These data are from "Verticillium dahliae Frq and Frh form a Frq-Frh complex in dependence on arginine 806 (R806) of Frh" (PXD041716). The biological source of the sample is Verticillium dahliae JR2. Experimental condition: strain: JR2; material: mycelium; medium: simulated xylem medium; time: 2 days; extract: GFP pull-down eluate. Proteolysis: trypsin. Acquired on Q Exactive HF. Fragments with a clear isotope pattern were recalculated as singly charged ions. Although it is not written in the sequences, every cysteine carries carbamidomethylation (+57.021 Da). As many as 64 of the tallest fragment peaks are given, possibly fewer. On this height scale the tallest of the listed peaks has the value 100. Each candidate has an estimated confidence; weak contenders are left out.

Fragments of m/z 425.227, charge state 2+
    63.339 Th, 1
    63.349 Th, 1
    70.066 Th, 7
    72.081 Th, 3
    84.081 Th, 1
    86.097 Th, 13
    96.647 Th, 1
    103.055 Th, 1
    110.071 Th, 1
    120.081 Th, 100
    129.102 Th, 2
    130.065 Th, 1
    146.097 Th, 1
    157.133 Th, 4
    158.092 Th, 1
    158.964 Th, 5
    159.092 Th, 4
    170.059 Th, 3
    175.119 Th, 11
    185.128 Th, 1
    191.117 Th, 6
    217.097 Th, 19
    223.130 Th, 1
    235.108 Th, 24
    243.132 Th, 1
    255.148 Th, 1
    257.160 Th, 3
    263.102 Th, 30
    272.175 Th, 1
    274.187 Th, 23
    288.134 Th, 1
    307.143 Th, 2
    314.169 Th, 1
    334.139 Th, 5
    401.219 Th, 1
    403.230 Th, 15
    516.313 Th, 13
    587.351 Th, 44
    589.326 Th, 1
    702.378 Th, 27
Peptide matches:
* FDALEVR | secure
PTMs: none
Calculated monoisotopic mass: 848.4392 Da
Intensity explained: 83%
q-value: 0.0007
Source protein: Uncharacterized protein (BJF96_g1750, A0AA44WNY9)
Position in protein: 22-28
Protein's organism: Verticillium dahliae
Observed mass: 848.439 Da
What each peak is:
F immonium: 120.081
y5: 587.351
b2: 263.102
y6: 702.378
a2: 235.108
y2: 274.187
y3: 403.230
L/I immonium: 86.097
y4: 516.313
y1: 175.119
b3: 334.139
int. AL-CO: 157.133
y2-NH3: 257.160
V immonium: 72.081
y1-NH3: 158.092
int. LE: 243.132
int. AL: 185.128
int. ALE: 314.169